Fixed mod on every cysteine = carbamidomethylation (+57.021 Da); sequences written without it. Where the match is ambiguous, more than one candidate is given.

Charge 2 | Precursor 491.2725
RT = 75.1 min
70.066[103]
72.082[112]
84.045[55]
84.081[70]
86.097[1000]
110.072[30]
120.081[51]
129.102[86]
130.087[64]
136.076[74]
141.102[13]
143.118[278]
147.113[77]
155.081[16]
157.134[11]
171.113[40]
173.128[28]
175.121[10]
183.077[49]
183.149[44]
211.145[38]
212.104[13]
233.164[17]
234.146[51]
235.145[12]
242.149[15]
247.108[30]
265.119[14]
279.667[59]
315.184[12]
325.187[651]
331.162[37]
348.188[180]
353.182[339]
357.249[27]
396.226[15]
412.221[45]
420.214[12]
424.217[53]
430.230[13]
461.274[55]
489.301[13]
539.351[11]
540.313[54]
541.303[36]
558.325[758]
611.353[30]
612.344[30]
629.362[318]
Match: (pyro)-QAGLAPLNSK - 99%
Mods: cyclisation to pyroglutamate on the N-terminus | Elemental formula: C43H72N12O14 | Calculated mass: 980.5291 Da | Backbone bonds with an ion: 7 of 9 | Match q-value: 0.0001
Fragment matches: 70.066 is immonium P, 84.045 is a1, 84.081 is immonium K-NH3, 86.097 is immonium L/I, 129.102 is y1-H2O, 130.087 is y1-NH3, 143.118 is GL-CO internal, 147.113 is y1, 155.081 is a2, 171.113 is GL internal, 183.077 is b2, 183.149 is PL-CO internal, 211.145 is PL internal, 212.104 is a3, 234.146 is y2, 242.149 is AGL internal, 279.667 is y5++, 315.184 is y6++, 325.187 is a4, 331.162 is y3-NH3, 348.188 is y3, 353.182 is b4, 396.226 is a5, 412.221 is PLNS internal, 424.217 is b5, 461.274 is y4, 540.313 is y5-H2O, 541.303 is y5-NH3, 558.325 is y5, 611.353 is y6-H2O, 629.362 is y6

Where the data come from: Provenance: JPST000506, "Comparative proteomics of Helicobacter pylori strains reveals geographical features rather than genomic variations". Recorded for this sample: organism: Helicobacter pylori. For digestion, trypsin was used.